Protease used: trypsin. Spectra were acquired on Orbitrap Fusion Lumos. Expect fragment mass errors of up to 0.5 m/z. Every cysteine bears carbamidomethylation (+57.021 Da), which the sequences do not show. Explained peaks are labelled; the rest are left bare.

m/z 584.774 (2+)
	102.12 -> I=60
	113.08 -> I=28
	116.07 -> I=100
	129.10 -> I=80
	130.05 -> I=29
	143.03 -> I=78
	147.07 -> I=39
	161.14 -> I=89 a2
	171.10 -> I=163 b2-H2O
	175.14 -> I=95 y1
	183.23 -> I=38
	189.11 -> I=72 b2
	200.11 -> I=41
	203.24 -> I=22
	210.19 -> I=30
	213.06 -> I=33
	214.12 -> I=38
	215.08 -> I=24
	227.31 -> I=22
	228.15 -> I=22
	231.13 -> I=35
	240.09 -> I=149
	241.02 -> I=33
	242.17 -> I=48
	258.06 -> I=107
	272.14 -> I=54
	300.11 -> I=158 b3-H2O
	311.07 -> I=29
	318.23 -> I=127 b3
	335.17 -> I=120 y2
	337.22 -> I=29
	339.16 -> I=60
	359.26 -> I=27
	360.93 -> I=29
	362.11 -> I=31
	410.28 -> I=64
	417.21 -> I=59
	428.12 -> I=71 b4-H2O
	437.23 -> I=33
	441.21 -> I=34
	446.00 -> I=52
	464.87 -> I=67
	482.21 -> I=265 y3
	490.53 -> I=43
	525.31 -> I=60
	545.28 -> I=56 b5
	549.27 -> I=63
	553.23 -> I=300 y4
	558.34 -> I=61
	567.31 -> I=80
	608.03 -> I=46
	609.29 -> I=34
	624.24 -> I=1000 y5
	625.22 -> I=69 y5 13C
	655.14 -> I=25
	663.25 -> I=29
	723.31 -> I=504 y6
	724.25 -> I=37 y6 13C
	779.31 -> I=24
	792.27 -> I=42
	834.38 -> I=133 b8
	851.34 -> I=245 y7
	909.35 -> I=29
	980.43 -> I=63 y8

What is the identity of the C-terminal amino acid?
R = arginine.

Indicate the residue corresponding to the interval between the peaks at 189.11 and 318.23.
Observed difference: 129.12. Matching residue: glutamate (E). Residue mass: 129.04.

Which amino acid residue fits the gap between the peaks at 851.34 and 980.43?
The spacing comes out at 129.09. That corresponds to glutamate (E), residue mass 129.04.

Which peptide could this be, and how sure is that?
#1 STEQVAAFCR (prob. 0.99)